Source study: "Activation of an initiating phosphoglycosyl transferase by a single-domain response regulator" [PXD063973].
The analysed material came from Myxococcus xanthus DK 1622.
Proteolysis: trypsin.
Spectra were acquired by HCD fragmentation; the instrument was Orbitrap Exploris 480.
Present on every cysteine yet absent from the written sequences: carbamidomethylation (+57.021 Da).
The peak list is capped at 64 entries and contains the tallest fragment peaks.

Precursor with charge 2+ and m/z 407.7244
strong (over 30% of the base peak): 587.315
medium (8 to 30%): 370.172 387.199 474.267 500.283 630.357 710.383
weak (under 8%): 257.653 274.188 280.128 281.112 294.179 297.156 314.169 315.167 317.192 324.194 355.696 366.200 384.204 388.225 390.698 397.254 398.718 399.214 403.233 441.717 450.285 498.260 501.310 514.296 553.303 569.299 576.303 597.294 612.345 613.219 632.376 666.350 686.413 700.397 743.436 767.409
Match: NLSLPDR
Match confidence: secure
Other contenders: none
Mods: none | Intensity explained: 62% | Bond coverage: 4 of 6 | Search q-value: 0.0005 | Protein: Aconitate hydratase (acnA, Q1DCK3) | Location: 288-294 | Species: Myxococcus xanthus | Neutral mass: 813.434 Da
Peak identities:
ion	m/z
b3-H2O	297.16
b3	315.17
y3-NH3	370.17
y3	387.20
parent-H2O++	398.72
parent-NH3++	399.21
y4	500.28
y5-H2O	569.30
y5	587.32
y6	700.40